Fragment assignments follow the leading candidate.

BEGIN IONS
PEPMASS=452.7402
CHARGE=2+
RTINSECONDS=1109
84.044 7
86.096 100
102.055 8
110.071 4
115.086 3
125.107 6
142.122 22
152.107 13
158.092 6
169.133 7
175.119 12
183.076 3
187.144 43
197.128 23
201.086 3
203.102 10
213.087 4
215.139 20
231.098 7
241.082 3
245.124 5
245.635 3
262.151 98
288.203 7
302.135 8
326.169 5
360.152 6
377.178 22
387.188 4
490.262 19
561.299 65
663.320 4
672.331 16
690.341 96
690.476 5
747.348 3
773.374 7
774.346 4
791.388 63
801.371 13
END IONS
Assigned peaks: y1 = 175.119 | y2 = 262.151 | y3 = 377.178 | y4 = 490.262 | y4++ = 245.635 | y5 = 561.299 | y6 = 690.341 | y7 = 791.388 | b2 = 215.139 | y1-NH3 = 158.092 | y2-NH3 = 245.124 | y3-NH3 = 360.152 | y6-H2O = 672.331 | y7-H2O = 773.374 | b2-H2O = 197.128 | b3-H2O = 326.169 | a2 = 187.144 | int. EA-H2O = 183.076 | int. EA = 201.086 | int. TE-CO = 203.102 | int. TE-H2O = 213.087 | int. TE = 231.098 | int. TEA = 302.135 | int. AIDS = 387.188 | imm. E-H2O = 84.044 | imm. L/I = 86.096 | imm. E = 102.055
First choice: LTEAIDSR (high)
PTMs: none; Chemical formula: C37H65N11O15; Calculated mass: 903.4662 Da; Error: -0.3 ppm; Share of listed intensity explained: 88%; Bonds covered: 7 of 7; Taxon: Toxoplasma gondii; Observed mass: 903.466 Da

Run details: The origin of the sample is Toxoplasma gondii ME49. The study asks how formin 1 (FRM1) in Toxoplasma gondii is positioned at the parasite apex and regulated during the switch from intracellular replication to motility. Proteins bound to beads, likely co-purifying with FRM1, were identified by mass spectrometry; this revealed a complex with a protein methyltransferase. Sample conditions: strain: ME49; extract: in-gel tryptic digest. The proteins underwent trypsin digestion. These spectra were measured on Orbitrap Eclipse.